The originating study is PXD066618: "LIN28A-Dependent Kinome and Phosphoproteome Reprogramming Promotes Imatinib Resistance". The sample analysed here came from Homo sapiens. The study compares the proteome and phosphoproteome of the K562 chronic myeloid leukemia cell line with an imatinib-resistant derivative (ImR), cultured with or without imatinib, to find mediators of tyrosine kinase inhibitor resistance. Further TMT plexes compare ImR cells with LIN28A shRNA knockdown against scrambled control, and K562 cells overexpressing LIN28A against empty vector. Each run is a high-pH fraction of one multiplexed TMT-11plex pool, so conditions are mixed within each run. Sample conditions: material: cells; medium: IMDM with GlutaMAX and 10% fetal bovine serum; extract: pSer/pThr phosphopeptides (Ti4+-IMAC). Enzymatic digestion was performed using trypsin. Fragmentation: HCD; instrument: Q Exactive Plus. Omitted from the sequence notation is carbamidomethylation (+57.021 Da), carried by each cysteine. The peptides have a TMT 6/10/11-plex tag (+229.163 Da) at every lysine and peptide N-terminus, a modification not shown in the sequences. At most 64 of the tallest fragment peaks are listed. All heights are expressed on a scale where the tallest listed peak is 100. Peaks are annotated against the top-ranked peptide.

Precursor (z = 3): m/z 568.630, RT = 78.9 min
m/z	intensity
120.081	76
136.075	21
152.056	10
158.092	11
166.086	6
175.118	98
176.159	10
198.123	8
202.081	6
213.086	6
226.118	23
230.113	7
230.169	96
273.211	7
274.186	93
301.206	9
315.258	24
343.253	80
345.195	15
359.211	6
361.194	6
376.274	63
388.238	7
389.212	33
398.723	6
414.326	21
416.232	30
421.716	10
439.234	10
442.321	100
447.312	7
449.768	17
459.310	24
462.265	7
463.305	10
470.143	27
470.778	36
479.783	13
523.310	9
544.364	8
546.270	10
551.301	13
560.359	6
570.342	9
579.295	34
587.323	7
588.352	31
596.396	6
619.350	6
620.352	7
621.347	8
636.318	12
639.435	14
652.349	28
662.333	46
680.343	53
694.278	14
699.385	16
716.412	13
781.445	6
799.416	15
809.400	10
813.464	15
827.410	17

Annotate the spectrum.
imm. F 120.081; imm. Y 136.075; cleaved tag 230.169; b1 345.195; y1 376.274; a2 388.238; b2 416.232; y5^2 439.234; y2-CH4SO 459.310; y2 523.310; a3 551.301; b3 579.295; y3-CH4SO 588.352; y3 652.349; b4-H2O 662.333; b4 680.343; y4-CH4SO 716.412; a5 799.416; b5-H2O 809.400; y5-CH4SO 813.464; b5 827.410

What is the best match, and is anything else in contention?
DAYTFPQEM(+15.99)K - 0.99

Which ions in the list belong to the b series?
b1, b2, b3, b4 and b5.